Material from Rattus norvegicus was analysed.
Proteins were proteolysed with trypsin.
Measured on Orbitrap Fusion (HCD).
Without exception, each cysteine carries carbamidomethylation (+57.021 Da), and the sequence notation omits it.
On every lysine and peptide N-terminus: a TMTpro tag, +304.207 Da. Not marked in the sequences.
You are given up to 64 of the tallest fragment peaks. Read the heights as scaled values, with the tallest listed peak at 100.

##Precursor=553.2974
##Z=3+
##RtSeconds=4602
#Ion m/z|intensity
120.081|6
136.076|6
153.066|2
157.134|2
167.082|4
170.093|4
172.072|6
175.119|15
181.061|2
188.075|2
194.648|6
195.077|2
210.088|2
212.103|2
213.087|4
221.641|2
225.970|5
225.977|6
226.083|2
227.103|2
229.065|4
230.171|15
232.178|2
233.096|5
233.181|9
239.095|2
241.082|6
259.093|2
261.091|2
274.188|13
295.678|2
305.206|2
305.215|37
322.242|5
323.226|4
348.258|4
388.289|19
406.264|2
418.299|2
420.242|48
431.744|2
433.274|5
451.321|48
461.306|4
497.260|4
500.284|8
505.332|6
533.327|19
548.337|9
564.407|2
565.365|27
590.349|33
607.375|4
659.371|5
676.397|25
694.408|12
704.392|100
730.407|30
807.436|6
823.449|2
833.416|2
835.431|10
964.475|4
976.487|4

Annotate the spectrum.
451.32 (y1); 565.37 (y2); 694.41 (y3); 823.45 (y4); 420.24 (b1); 533.33 (b2); 590.35 (b3); 704.39 (b4); 835.43 (b5); 964.48 (b6); 548.34 (y2-NH3); 676.40 (y3-H2O); 505.33 (a2); 807.44 (a5); 172.07 (int GN); 233.10 (int ME-CO); 241.08 (int EE-H2O); 259.09 (int EE); 261.09 (int ME); 305.22 (whole tag)

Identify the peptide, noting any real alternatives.
DLGNMEENK
Match confidence: high

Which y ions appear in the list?
y1, y2, y3 and y4.

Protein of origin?
CD166 antigen (Alcam, O35112), residues 564 to 572.